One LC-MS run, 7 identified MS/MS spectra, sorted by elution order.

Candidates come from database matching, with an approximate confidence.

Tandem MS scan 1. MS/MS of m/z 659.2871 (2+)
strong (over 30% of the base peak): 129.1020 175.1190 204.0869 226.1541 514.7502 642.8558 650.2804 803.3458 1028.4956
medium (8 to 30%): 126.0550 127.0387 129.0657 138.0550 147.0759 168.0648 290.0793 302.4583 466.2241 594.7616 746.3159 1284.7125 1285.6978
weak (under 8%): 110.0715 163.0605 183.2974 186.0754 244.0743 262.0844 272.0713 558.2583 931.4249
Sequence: EC[+57.0215]PKGGMGGGPDR
P(correct): 99%
Marked peaks: 175.1190 y(1), 226.1541 int PK, 262.0844 a(2), 272.0713 b(2)-H2O, 290.0793 b(2), 466.2241 y(10)++, 514.7502 y(11)++, 558.2583 y(6), 594.7616 y(12)++, 650.2804 prec-H2O++, 746.3159 y(8), 803.3458 y(9), 931.4249 y(10), 1028.4956 y(11)

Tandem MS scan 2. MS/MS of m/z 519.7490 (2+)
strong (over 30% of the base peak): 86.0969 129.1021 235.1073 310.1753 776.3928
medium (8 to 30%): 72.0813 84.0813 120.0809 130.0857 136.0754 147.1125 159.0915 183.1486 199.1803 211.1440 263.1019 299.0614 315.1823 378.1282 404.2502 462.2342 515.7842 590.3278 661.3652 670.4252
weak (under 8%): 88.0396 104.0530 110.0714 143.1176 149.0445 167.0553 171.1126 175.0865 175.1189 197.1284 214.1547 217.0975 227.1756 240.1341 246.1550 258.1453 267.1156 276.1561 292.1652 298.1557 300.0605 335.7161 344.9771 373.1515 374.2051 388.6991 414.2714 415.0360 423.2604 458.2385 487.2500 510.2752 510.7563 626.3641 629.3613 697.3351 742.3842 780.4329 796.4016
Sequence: DFDAWKEK
P(correct): 99%
Protein match: Chitin-binding type-2 domain-containing protein (100122740, A0A7M7HDI1); Location: 478-485
Marked peaks: 84.0813 imm K-NH3, 88.0396 a(1), 120.0809 imm F, 129.1021 y(1)-H2O, 130.0857 y(1)-NH3, 147.1125 y(1), 159.0915 imm W, 235.1073 a(2), 258.1453 y(2)-H2O, 263.1019 b(2), 276.1561 y(2), 315.1823 int WK, 373.1515 int DAW, 378.1282 b(3), 388.6991 y(6)++, 404.2502 y(3), 462.2342 y(7)++, 590.3278 y(4), 661.3652 y(5), 776.3928 y(6)

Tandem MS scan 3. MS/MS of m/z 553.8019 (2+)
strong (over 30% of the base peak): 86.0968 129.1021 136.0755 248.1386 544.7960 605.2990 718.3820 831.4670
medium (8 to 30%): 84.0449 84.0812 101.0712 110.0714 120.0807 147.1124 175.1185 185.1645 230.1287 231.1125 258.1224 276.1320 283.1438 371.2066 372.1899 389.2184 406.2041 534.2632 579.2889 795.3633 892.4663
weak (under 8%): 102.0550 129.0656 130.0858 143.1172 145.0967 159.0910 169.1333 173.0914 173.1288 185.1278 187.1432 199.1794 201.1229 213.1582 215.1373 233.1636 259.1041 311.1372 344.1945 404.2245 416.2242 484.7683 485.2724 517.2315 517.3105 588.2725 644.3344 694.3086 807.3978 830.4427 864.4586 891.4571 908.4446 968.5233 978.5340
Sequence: QFIIAQGSSR
P(correct): 99%
Protein match: Bifunctional glutamate/proline--tRNA ligase (A0A7M7QFY7); Location: 490-499
Marked peaks: 84.0449 imm Q-NH3, 86.0968 imm L/I, 101.0712 a(1), 120.0807 imm F, 175.1185 y(1), 185.1278 int IA, 248.1386 a(2), 258.1224 b(2)-H2O, 259.1041 b(2)-NH3, 276.1320 b(2), 371.2066 b(3)-H2O, 372.1899 b(3)-NH3, 389.2184 b(3), 406.2041 y(4), 485.2724 b(4)-NH3, 517.2315 y(5)-NH3, 534.2632 y(5), 544.7960 prec-H2O++, 588.2725 y(6)-NH3, 605.2990 y(6), 718.3820 y(7), 831.4670 y(8), 978.5340 y(9)

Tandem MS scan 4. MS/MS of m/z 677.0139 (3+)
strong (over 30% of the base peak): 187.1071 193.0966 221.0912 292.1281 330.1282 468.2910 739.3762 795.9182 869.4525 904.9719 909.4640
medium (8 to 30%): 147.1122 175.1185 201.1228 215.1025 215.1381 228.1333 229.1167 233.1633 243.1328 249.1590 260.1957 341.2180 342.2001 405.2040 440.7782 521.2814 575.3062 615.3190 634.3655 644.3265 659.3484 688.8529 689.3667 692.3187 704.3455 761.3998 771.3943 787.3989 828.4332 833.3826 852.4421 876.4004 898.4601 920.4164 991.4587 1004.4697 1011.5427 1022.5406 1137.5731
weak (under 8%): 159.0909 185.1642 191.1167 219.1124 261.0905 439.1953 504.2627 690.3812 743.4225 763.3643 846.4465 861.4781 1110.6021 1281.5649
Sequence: GYAFITFTNRDAAQQAVR
P(correct): 90%
Marked peaks: 175.1185 y(1), 191.1167 int AF-CO, 193.0966 a(2), 215.1381 int IT, 219.1124 int AF, 221.0912 b(2), 292.1281 b(3), 439.1953 b(4), 615.3190 y(11)++, 688.8529 y(12)++, 739.3762 y(13)++, 787.3989 y(14)-NH3++, 795.9182 y(14)++, 869.4525 y(15)++, 904.9719 y(16)++
Looks chimeric with: IEVISVEDPPVR (2+), giving 243.1328 b(2), 342.2001 b(3), 468.2910 y(4), 898.4601 y(8), 1011.5427 y(9)

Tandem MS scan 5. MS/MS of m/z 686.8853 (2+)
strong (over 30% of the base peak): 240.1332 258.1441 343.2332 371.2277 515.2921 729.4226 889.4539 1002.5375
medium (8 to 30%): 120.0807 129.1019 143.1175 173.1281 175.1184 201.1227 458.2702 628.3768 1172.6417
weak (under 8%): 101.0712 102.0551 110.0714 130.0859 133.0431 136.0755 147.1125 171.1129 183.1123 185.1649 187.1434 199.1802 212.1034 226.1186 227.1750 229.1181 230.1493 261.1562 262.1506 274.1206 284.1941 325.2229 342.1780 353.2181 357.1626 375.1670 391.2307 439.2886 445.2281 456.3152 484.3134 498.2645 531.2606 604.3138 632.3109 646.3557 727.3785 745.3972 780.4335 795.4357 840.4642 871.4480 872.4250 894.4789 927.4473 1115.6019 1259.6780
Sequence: LSGIIC[+57.0215]TIGPVSR
P(correct): 99%
Marked peaks: 133.0431 imm C(cam), 143.1175 int GI-CO, 171.1129 int GI, 173.1281 a(2), 175.1184 y(1), 183.1123 b(2)-H2O, 199.1802 int II-CO, 201.1227 b(2), 227.1750 int II, 230.1493 a(3), 240.1332 b(3)-H2O, 258.1441 b(3), 262.1506 y(2), 274.1206 int IC[+57.0215], 284.1941 int GII, 343.2332 a(4), 353.2181 b(4)-H2O, 371.2277 b(4), 375.1670 int IC[+57.0215]T, 445.2281 y(8)++, 456.3152 a(5), 458.2702 y(4), 484.3134 b(5), 498.2645 y(5)-NH3, 515.2921 y(5), 628.3768 y(6), 727.3785 b(7)-H2O, 729.4226 y(7), 840.4642 b(8)-H2O, 871.4480 y(8)-H2O, 872.4250 y(8)-NH3, 889.4539 y(8), 1002.5375 y(9), 1172.6417 y(11), 1259.6780 y(12)

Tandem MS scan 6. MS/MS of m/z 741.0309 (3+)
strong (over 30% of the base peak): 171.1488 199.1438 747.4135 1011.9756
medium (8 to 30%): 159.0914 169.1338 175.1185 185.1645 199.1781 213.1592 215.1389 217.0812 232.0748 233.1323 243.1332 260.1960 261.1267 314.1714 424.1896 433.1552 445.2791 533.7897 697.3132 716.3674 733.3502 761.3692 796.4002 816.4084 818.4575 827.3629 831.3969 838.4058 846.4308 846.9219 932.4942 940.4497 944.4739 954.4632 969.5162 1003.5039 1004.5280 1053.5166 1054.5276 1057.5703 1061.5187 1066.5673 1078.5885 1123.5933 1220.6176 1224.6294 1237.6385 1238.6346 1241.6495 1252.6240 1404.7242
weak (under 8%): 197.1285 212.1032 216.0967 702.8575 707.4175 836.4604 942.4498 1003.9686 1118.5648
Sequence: VVDTDTWYYNKEYVNALK
P(correct): 99%
Protein match: Uncharacterized protein (100113497, A0A7M7G1C4); Location: 30-47
Marked peaks: 159.0914 imm W, 171.1488 a(2), 199.1438 b(2), 260.1960 y(2), 314.1714 b(3), 433.1552 int DTDT, 445.2791 y(4), 702.8575 y(11)++, 707.4175 y(6), 836.4604 y(7), 846.4308 y(13)++, 954.4632 y(15)++, 1011.9756 y(16)++, 1061.5187 y(17)++, 1078.5885 y(9), 1224.6294 y(10)-NH3, 1241.6495 y(10), 1404.7242 y(11)
Looks chimeric with: LESFANAPFTVQR (2+), giving 175.1185 y(1), 243.1332 b(2), 733.3502 b(7), 747.4135 y(6), 818.4575 y(7), 932.4942 y(8), 1237.6385 y(11)

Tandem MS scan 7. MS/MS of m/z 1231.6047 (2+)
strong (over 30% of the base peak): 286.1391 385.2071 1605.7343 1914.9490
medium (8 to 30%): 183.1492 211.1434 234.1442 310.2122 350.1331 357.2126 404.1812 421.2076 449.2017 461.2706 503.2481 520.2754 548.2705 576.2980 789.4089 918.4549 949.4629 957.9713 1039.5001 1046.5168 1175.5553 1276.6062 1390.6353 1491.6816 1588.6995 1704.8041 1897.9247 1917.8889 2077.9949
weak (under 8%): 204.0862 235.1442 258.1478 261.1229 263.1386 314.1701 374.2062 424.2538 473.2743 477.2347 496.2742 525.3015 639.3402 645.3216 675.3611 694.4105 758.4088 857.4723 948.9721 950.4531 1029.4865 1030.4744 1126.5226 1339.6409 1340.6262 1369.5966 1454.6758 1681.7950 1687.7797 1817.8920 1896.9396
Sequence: ADVVYPIVNTNTEQENVDNISK
P(correct): 99%
Marked peaks: 183.1492 int PI-CO, 211.1434 int PI, 234.1442 y(2), 235.1442 int VY-CO, 258.1478 a(3), 261.1229 int YP, 263.1386 int VY, 286.1391 b(3), 310.2122 int PIV, 314.1701 int DVV, 357.2126 a(4), 374.2062 int YPI, 385.2071 b(4), 424.2538 int PIVN, 461.2706 y(4), 473.2743 int VYPI, 477.2347 int DVVY, 520.2754 a(5), 525.3015 int PIVNT, 548.2705 b(5), 576.2980 y(5), 639.3402 int PIVNTN, 645.3216 b(6), 675.3611 y(6), 758.4088 b(7), 789.4089 y(7), 857.4723 b(8), 918.4549 y(8), 948.9721 y(17)-H2O++, 949.4629 y(17)-NH3++, 957.9713 y(17)++, 1029.4865 y(9)-NH3, 1039.5001 y(18)++, 1046.5168 y(9), 1175.5553 y(10), 1276.6062 y(11), 1390.6353 y(12), 1491.6816 y(13), 1588.6995 y(14)-NH3, 1605.7343 y(14), 1687.7797 y(15)-NH3, 1704.8041 y(15), 1817.8920 y(16), 1896.9396 y(17)-H2O, 1897.9247 y(17)-NH3, 1914.9490 y(17), 2077.9949 y(18)

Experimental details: Organism: Nasonia vitripennis. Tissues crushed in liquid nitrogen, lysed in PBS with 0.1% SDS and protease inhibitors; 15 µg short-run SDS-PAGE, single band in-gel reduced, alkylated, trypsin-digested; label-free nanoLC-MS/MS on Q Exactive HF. The digestion used trypsin. MS used: Q Exactive HF.